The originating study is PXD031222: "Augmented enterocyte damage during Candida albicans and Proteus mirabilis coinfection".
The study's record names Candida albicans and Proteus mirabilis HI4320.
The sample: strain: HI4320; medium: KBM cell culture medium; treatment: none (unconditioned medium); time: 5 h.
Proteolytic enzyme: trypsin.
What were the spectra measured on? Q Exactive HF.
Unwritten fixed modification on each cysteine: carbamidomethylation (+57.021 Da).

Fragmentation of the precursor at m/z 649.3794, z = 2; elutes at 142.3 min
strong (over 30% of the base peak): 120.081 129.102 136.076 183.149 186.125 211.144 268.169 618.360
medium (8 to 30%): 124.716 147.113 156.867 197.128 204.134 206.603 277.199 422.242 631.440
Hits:
- GLPLAEVPVAFGK (0.90)
Calculated mass: 1296.7442 Da
Mass error: +0.1 ppm
Intensity explained: 51%
Bond coverage: 5 of 12
Protein match: N-acetylglucosamine-specific PTS system, EIICBA component (nagE, B4ESJ1)
Location: 105-117
Precursor neutral mass: 1296.744 Da
Order not shown by the fragments: G1-P3, L4-V7, P8-V9, A10-F11
Matched peaks:
- y6, 618.36
- Imm-F, 120.08
- y2-H2O, 186.13
- b3, 268.17
- y1-H2O, 129.10
- y2, 204.13
- y4, 422.24
- y1, 147.11